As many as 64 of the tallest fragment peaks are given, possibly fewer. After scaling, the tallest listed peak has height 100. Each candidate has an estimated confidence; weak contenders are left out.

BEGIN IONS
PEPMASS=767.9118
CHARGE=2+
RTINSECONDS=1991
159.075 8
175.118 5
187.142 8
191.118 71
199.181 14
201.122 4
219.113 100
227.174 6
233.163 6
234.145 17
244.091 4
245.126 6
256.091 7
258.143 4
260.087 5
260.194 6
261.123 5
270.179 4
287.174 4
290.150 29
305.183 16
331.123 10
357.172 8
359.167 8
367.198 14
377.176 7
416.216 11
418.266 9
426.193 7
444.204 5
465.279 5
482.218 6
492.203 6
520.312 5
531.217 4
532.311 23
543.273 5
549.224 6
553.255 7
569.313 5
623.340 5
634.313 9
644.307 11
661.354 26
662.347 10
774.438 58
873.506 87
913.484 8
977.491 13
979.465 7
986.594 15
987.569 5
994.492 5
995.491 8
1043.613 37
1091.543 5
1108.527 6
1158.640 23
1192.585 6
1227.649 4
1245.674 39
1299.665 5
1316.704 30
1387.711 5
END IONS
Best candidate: FAASDGIVLENLASK - secure
Modified residues: none
Calculated monoisotopic mass: 1533.8039 Da
Mass error: +3.4 ppm
Matched intensity: 70%
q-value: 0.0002
Observed mass: 1533.809 Da
Residues whose order the peaks leave open: F1-A2, S14-K15
Fragment annotation:
int. AS	159.075
a2	191.118
b2	219.113
y2	234.145
int. EN	244.091
int. SDG	260.087
y3-H2O	287.174
b3	290.150
y3	305.183
int. ASDG	331.123
y4	418.266
b6-H2O	531.217
y5	532.311
y12++	623.340
b7-H2O	644.307
y6	661.354
y7	774.438
y8	873.506
y9	986.594
y10	1043.613
y11	1158.640
y12	1245.674
y13	1316.704

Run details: Experimental condition: organism: Plasmodium falciparum; strain: NF54; extract: streptavidin pull-down of biotinylated proteins; method: nanoLC-MS/MS Orbitrap Exploris 480 DDA positive mode. Proteins were digested with trypsin. MS2 fragmentation method: HCD.